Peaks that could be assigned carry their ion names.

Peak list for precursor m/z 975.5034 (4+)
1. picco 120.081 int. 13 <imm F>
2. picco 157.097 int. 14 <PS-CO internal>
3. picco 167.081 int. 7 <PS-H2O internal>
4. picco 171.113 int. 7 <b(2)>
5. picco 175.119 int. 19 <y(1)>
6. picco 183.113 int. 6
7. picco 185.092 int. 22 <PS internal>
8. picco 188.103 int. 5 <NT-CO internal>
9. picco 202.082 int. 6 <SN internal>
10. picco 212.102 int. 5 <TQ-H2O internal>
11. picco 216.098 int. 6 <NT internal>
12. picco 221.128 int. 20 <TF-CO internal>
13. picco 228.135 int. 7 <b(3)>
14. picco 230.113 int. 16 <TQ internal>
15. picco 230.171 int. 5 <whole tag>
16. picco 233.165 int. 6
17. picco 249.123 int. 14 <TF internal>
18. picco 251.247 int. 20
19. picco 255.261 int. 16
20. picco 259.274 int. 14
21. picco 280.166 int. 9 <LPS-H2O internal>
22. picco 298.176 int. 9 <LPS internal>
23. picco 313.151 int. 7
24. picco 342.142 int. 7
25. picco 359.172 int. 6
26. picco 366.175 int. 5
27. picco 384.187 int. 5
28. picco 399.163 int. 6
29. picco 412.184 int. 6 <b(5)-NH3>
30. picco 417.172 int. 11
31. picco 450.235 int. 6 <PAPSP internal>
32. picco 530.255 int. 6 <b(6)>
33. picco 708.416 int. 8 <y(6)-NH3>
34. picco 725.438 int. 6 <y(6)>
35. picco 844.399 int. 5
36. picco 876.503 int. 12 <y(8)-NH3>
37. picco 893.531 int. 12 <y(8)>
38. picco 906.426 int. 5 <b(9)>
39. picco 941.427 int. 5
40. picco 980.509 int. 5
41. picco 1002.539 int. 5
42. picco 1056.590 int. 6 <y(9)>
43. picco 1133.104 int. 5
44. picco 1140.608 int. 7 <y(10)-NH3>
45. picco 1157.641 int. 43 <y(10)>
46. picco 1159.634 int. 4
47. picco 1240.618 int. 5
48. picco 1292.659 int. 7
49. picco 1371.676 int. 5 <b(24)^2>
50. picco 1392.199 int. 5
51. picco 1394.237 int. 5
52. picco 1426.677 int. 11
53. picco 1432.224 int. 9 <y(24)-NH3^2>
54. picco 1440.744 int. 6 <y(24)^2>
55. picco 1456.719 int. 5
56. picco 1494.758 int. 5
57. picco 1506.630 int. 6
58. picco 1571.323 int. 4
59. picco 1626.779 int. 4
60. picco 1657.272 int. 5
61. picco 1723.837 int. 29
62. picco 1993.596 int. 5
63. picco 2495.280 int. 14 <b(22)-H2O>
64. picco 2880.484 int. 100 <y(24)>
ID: LGGSNTQTFLPSISTMQASYK[+229.1629]ANDTYPAPSPLRR, 90%
Elemental formula: C168[13C]4H273N46[15N]O54S
Calculated mass: 3897.9886 Da
Precursor mass error: -1.1 ppm
Bonds covered: 10 of 33
Protein match: Tektin (MGAL_10B026084, A0A8B6GHQ1)
Neutral mass: 3897.984 Da
Residues whose order the peaks leave open: L1-G2, S4-T6, Q7-F9, P11-D24, P27-A28, P29-R33

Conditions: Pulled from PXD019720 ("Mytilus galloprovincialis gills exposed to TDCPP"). Sample species: Mytilus galloprovincialis. Conditions of this sample: run type: fraction series; material: gills; mixed conditions: control, solvent control (acetone) and TDCPP 10 µg/L at 7 and 28 days; extract: high pH reversed-phase peptide fraction; fraction: fraction 7. Digestion: trypsin. Instrument: LTQ Orbitrap Elite.